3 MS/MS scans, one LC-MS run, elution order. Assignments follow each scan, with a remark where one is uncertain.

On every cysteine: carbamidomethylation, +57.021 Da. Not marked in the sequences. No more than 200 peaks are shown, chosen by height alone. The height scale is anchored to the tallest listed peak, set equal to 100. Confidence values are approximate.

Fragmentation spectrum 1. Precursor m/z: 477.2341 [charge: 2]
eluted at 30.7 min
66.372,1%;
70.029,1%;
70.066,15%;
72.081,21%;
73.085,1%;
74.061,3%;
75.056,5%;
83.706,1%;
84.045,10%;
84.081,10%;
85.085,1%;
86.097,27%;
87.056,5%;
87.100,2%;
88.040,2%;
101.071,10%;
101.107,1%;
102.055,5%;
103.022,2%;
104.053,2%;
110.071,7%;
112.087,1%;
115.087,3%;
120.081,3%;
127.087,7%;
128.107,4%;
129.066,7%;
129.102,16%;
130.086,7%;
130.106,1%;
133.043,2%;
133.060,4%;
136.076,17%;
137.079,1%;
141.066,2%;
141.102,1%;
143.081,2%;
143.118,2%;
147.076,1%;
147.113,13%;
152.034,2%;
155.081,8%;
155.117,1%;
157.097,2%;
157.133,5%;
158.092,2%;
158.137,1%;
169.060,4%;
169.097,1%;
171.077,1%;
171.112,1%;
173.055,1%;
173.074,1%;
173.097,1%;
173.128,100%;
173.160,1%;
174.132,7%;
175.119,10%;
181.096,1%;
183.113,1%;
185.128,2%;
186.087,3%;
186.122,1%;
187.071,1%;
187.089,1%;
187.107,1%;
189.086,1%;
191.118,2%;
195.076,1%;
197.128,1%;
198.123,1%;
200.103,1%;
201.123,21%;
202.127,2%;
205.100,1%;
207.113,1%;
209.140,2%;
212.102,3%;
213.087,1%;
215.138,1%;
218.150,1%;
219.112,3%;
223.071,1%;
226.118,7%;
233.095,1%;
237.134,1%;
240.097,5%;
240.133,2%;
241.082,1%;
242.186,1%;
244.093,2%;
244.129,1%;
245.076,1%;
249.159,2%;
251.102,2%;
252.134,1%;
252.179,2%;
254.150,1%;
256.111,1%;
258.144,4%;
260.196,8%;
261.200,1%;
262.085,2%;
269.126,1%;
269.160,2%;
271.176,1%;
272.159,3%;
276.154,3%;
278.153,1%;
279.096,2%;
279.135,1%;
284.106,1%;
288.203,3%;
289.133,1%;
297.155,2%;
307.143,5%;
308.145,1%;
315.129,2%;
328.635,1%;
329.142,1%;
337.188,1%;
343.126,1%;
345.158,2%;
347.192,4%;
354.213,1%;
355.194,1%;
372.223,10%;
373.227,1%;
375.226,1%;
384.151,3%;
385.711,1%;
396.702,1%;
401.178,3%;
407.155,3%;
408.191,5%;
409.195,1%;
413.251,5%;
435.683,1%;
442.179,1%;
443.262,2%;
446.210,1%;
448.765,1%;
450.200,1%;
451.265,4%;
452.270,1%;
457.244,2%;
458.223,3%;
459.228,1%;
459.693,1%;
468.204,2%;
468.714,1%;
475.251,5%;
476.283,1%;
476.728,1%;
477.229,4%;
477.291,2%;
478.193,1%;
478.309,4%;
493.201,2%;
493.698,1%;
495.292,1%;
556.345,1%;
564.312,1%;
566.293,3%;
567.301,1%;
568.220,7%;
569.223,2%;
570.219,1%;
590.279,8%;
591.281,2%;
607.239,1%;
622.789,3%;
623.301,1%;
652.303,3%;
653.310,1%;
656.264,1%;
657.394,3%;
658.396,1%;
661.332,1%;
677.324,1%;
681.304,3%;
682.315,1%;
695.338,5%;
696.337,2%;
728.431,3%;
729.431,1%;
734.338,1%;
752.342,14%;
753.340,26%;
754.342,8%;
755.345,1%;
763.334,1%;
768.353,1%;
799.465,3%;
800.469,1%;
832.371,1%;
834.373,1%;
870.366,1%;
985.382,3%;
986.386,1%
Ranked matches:
1. SLYDQAEK (prob. 99%)
Elemental formula: C41H64N10O16
From protein: 26S proteasome non-ATPase regulatory subunit 3 (Psmd3, P14685)
Fragment ions: 84.045 = imm. E-18 | 84.081 = imm. K-17 | 85.085 = imm. K-17 isotope | 86.097 = imm. L/I | 87.100 = imm. L/I isotope | 88.040 = imm. D | 101.071 = imm. Q | 101.107 = imm. K | 102.055 = imm. E | 129.102 = y1-18 | 130.086 = y1-17 | 130.106 = y1-18 isotope | 136.076 = imm. Y | 137.079 = imm. Y isotope | 147.113 = y1 | 173.128 = a2 | 174.132 = a2 isotope | 183.113 = b2-18 | 200.103 = int QA | 201.123 = b2 | 202.127 = b2 isotope | 244.093 = int DQ | 251.102 = int YD-28 | 258.144 = y2-18 | 276.154 = y2 | 279.096 = int YD | 315.129 = int DQA | 347.192 = y3 | 407.155 = int YDQ | 457.244 = y4-18 | 458.223 = y4-17 | 459.228 = y4-17 isotope | 468.714 = p-17^2 | 475.251 = y4 | 477.229 = p^2 | 478.193 = int YDQA | 590.279 = y5 | 591.281 = y5 isotope | 753.340 = y6 | 754.342 = y6 isotope | 755.345 = y6 2nd isotope

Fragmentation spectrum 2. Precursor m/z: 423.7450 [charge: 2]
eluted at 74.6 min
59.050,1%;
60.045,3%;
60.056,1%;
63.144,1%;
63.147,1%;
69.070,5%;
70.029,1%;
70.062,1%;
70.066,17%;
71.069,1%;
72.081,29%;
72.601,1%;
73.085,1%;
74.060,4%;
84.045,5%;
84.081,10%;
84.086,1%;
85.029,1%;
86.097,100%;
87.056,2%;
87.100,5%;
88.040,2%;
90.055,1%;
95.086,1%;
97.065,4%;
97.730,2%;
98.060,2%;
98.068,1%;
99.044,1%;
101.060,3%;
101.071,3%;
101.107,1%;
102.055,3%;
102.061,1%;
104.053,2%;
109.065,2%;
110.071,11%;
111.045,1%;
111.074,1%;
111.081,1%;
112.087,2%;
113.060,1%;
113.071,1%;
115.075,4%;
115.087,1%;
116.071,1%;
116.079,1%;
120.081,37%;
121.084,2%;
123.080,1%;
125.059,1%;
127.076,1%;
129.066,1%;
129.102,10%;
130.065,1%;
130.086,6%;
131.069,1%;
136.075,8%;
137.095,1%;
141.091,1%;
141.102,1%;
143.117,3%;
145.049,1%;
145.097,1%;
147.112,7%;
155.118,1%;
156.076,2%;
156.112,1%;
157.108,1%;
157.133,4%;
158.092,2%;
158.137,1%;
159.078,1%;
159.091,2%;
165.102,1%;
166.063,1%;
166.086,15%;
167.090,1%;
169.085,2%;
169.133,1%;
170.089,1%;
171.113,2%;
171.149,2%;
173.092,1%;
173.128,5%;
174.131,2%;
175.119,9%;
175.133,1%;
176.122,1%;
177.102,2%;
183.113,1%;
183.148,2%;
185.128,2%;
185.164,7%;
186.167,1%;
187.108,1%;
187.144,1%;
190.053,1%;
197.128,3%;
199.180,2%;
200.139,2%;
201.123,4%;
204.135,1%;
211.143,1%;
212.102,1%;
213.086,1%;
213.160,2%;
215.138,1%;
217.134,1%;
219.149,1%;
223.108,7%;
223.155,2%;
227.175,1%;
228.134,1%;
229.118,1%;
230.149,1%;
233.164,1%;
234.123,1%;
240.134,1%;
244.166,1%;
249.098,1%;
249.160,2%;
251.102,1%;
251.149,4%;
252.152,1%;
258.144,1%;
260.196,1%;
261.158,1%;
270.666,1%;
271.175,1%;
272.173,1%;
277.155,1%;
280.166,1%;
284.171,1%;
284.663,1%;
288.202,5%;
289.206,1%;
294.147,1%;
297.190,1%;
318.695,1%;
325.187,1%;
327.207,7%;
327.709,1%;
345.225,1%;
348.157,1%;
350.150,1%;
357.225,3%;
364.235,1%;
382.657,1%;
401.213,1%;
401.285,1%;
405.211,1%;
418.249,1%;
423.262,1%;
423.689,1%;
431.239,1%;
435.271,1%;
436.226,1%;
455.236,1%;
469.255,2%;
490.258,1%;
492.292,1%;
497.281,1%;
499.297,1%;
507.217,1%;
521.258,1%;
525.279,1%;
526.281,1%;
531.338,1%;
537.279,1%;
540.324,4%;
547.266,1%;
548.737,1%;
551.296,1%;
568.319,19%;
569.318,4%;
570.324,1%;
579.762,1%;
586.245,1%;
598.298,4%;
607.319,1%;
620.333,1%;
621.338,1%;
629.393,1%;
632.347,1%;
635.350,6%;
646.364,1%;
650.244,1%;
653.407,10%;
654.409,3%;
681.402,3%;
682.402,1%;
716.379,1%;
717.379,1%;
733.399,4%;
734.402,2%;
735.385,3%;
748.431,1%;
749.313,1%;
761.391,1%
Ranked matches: none found

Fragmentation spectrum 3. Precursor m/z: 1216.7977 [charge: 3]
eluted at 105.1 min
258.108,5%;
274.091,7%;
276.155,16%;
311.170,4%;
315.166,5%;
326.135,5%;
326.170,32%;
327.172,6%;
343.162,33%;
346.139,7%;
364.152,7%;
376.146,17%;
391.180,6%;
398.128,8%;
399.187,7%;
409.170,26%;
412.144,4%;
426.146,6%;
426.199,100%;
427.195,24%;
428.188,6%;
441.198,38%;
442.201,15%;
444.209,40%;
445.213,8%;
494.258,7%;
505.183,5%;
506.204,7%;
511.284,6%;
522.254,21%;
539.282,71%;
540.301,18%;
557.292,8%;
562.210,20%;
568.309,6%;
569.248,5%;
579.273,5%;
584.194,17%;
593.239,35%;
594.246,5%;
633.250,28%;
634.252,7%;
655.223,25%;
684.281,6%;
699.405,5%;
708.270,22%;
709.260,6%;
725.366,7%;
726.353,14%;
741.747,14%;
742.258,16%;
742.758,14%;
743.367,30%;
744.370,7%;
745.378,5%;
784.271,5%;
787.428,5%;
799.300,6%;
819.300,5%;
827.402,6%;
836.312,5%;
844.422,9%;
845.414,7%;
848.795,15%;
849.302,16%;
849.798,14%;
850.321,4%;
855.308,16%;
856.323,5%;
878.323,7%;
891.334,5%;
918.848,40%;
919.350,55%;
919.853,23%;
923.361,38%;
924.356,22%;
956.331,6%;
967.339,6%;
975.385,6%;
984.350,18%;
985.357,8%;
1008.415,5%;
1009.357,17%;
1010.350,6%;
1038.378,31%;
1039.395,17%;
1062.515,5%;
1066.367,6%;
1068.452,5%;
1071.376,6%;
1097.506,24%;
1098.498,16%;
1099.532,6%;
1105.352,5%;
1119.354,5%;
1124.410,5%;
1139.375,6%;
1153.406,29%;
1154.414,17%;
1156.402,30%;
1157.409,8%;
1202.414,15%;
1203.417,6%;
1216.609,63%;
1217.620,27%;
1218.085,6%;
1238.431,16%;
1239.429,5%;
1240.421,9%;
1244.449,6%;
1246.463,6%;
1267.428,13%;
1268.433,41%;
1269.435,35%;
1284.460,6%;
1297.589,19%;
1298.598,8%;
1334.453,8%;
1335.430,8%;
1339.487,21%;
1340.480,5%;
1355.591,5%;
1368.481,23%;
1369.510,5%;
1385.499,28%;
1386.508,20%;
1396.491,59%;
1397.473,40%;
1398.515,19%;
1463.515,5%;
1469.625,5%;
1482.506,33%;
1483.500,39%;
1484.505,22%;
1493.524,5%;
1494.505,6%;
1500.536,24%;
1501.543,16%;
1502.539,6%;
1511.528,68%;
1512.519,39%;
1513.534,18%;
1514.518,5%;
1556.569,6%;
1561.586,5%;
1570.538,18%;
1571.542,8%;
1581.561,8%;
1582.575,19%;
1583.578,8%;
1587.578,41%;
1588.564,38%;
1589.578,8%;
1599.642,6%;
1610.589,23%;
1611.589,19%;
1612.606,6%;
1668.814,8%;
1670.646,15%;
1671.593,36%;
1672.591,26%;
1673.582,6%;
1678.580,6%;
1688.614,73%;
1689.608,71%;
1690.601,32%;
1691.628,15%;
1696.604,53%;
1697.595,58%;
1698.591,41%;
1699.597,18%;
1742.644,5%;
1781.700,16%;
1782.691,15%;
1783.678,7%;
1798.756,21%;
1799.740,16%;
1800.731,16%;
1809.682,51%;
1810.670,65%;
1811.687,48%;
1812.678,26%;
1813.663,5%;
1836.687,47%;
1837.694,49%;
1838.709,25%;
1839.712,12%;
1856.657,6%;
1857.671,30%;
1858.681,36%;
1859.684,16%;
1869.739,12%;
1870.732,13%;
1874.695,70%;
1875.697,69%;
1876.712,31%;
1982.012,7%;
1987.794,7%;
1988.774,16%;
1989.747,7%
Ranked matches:
1. FSEMMDHMGGDEDVDLPEVDGADDDSQDSDDEK picked at isotope +3 (prob. 99%)
Elemental formula: C144H213N37O68S3
From protein: Prostaglandin E synthase 3 (Ptges3, Q9R0Q7)
Fragment ions: 276.155 = y2 | 326.170 = int DLP | 327.172 = int DLP isotope | 343.162 = int VDGA | 346.139 = b3-18 | 364.152 = b3 | 391.180 = y3 | 441.198 = int PEVD | 442.201 = int PEVD isotope | 505.183 = b8^2 | 506.204 = y4 | 562.210 = b10^2 | 593.239 = y5 | 594.246 = y5 isotope | 708.270 = y6 | 741.747 = b13^2 | 819.300 = y7-17 | 836.312 = y7 | 848.795 = b15^2 | 849.302 = b15^2 isotope | 849.798 = b15^2 2nd isotope | 850.321 = a7 | 878.323 = b7 | 918.848 = y17^2 | 919.350 = y17^2 isotope | 919.853 = y17^2 2nd isotope | 923.361 = y8 | 975.385 = y18^2 | 1009.357 = b8 | 1038.378 = y9 | 1066.367 = b9 | 1153.406 = y10 | 1154.414 = y10 isotope | 1238.431 = b11 | 1239.429 = b11 isotope | 1240.421 = b11 2nd isotope | 1268.433 = y11 | 1269.435 = y11 isotope | 1339.487 = y12 | 1340.480 = y12 isotope | 1396.491 = y13 | 1482.506 = b13 | 1483.500 = b13 isotope | 1484.505 = b13 2nd isotope | 1493.524 = y14-18 | 1494.505 = y14-17 | 1511.528 = y14 | 1512.519 = y14 isotope | 1513.534 = y14 2nd isotope | 1561.586 = b29-18^2 | 1581.561 = b14 | 1582.575 = b14 isotope | 1583.578 = b14 2nd isotope | 1610.589 = y15 | 1611.589 = y15 isotope | 1612.606 = y15 2nd isotope | 1678.580 = b15-18 | 1696.604 = b15 | 1697.595 = b15 isotope | 1698.591 = b15 2nd isotope | 1699.597 = b15 3rd isotope | 1809.682 = b16 | 1836.687 = y17 | 1837.694 = y17 isotope | 1838.709 = y17 2nd isotope | 1839.712 = y17 3rd isotope

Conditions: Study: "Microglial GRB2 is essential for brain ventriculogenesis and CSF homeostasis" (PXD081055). Biological source: Mus musculus. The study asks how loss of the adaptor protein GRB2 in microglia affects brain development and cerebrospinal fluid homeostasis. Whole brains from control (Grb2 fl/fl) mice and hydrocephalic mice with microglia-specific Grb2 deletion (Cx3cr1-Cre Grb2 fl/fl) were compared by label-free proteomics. Whole brain lysed in RIPA, reduced, alkylated, chloroform/methanol precipitated, LysC/trypsin digested, C18 desalted; nanoLC (nanoACQUITY C18, 180 min gradient) on Q Exactive Plus, data-dependent top-20 HCD, label-free quantification. Experimental condition: material: whole brain; genotype: wild type (Grb2 fl/fl control). Proteins were proteolysed with trypsin. The mass spectrometer used was Q Exactive Plus, with HCD as the fragmentation method.